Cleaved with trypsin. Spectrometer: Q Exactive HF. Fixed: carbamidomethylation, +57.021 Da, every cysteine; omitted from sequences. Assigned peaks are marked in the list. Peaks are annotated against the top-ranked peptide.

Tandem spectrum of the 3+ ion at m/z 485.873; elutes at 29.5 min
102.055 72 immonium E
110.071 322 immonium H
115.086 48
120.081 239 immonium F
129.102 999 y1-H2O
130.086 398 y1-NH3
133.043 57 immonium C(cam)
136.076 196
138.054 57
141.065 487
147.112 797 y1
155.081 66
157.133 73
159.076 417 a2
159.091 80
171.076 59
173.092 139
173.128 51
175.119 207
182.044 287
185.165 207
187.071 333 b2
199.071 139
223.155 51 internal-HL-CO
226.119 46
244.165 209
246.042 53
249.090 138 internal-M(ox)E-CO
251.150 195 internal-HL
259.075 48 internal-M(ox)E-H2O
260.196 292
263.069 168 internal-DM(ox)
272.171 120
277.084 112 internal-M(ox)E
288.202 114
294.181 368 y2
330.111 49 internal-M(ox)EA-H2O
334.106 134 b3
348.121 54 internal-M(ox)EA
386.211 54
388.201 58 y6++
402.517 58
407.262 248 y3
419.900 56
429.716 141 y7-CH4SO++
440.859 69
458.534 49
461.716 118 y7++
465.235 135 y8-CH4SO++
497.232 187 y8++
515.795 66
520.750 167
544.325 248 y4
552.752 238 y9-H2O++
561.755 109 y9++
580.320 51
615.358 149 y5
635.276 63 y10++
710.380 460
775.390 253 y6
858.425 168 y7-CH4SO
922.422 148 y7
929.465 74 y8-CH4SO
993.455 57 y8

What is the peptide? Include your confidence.
ADM(ox)EAM(ox)CAHLFK
Assignment confidence: 0.99

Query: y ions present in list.
y1, y2, y3, y4, y5, y6, y7, y8, y9 and y10.

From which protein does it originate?
97 kDa heat shock protein (A0A7M7H8Q3), residues 307 to 318; number of other genes with the same peptide: 1.